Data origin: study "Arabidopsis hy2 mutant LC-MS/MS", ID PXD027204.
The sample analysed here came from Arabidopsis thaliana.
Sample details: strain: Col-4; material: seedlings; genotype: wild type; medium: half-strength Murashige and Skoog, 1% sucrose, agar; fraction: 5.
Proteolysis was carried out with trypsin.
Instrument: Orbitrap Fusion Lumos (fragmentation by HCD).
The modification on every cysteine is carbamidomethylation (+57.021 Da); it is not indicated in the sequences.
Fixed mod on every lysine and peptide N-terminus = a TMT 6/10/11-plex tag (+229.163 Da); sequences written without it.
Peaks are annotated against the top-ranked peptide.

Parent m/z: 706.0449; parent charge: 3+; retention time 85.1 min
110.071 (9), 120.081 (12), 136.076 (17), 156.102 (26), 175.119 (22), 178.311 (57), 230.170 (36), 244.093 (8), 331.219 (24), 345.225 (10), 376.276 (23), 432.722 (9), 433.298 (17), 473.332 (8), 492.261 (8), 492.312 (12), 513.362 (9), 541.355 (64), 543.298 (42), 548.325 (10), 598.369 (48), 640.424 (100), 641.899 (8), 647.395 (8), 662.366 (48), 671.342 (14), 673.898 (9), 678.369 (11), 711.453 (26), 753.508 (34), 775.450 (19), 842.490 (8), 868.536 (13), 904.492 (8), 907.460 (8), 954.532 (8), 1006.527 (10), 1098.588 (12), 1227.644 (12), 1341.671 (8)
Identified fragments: 175.119 -> y1 | 345.225 -> y3 | 492.261 -> y4 | 662.366 -> y6 | 775.450 -> y7 | 904.492 -> y8 | 331.219 -> b1 | 541.355 -> b3 | 640.424 -> b4 | 753.508 -> b5 | 868.536 -> b6 | 1098.588 -> b8 | 1341.671 -> b10 | 598.369 -> y6-CH4SO | 711.453 -> y7-CH4SO | 954.532 -> y9-CH4SO | 513.362 -> a3 | 244.093 -> internal NE | 230.170 -> whole tag
Peptide: TPIVIDDDNELGLM(ox)AVR (prob. 99%)
Modified residues: oxidation on M14 | Mass error: +2.1 ppm | Intensity explained: 61% | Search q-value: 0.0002 | Neutral mass: 2115.113 Da | Residues whose order the peaks leave open: P2-I3, G12-L13, A15-V16